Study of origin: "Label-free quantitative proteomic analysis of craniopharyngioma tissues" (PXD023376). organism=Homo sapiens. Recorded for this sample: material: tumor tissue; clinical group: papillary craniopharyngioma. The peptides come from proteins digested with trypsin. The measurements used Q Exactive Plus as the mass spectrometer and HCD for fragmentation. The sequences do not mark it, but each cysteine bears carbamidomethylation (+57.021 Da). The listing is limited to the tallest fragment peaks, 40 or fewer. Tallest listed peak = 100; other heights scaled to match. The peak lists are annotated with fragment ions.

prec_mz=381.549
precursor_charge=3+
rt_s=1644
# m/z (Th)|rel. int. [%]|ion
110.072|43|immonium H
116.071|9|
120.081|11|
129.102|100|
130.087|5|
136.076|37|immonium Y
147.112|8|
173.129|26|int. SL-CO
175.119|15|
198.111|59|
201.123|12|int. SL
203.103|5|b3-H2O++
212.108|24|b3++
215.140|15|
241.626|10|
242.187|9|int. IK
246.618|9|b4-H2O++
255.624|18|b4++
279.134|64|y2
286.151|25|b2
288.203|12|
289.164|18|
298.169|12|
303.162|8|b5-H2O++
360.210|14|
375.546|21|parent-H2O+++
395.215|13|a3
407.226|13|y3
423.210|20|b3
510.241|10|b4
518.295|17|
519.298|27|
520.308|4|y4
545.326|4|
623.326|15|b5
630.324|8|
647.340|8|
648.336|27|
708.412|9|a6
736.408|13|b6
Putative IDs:
- REHSLIKPY	99%
Modifications: none
Elemental formula: C52H83N15O14
Calculated mass: 1141.6244 Da
Bonds covered: 6 of 8
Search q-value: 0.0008
Source protein: Vesicular integral-membrane protein VIP36 (LMAN2, Q12907)
Position in protein: 56-64
Taxon: Homo sapiens
Termini: one end was not made by the enzyme